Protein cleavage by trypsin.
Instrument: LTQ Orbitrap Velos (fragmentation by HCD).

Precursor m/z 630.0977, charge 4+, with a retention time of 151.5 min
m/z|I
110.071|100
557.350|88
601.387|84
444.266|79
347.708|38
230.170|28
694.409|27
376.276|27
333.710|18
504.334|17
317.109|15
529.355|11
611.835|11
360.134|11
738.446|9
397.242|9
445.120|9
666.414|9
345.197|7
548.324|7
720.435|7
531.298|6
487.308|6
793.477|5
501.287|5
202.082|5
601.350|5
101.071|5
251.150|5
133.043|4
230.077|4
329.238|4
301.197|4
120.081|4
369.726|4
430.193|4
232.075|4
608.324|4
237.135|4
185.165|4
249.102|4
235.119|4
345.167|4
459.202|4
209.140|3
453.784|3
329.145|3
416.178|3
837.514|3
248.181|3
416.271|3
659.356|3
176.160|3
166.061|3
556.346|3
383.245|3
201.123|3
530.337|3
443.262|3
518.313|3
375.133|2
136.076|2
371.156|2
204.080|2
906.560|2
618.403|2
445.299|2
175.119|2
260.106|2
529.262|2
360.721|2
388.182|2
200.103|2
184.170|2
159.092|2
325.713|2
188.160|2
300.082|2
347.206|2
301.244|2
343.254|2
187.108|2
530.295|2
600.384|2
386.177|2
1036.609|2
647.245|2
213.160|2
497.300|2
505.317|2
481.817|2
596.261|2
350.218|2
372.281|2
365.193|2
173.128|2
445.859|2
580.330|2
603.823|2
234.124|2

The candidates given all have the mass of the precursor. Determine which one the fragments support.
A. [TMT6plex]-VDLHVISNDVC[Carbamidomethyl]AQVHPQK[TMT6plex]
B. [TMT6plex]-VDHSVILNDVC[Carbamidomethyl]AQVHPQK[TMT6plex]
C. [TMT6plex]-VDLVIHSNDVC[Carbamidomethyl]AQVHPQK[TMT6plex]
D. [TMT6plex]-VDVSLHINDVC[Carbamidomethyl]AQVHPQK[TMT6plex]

Choice A ([TMT6plex]-VDLHVISNDVC[Carbamidomethyl]AQVHPQK[TMT6plex]).

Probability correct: 99%
Ions assigned: [(110.07, "imm. H"), (557.35, "b3"), (601.39, "y3"), (444.27, "b2"), (347.71, "b4^2+"), (230.17, "intact tag"), (694.41, "b4"), (376.28, "y1"), (504.33, "y2"), (317.11, "int(SND)"), (529.36, "a3"), (611.84, "b9^2+"), (360.13, "int(C[Carbamidomethyl]AQ)"), (738.45, "y4"), (397.24, "b5^2+"), (666.41, "a4"), (720.44, "y4-H2O"), (487.31, "y2-NH3"), (793.48, "b5"), (202.08, "int(SN)"), (101.07, "imm. Q"), (251.15, "int(LH)"), (133.04, "imm. C(cam)"), (230.08, "int(ND)"), (329.24, "b1"), (301.20, "y3^2+"), (369.73, "y4^2+"), (430.19, "int(ISND)"), (232.08, "int(C[Carbamidomethyl]A)"), (237.14, "int(HV)"), (185.17, "int(VI-CO)"), (235.12, "int(HP)"), (459.20, "int(VC[Carbamidomethyl]AQ)"), (209.14, "int(HV-CO)"), (453.78, "b6^2+"), (329.15, "int(NDV)"), (416.18, "int(SNDV)"), (837.51, "y5"), (416.27, "a2"), (201.12, "int(IS)"), (375.13, "int(DVC[Carbamidomethyl])"), (204.08, "int(C[Carbamidomethyl]A-CO)"), (906.56, "b6"), (260.11, "int(VC[Carbamidomethyl])"), (200.10, "int(AQ)"), (301.24, "a1"), (1036.61, "y7"), (213.16, "int(VI)"), (497.30, "b7^2+"), (350.22, "int(LHV)"), (365.19, "int(QVH)"), (173.13, "int(IS-CO)")]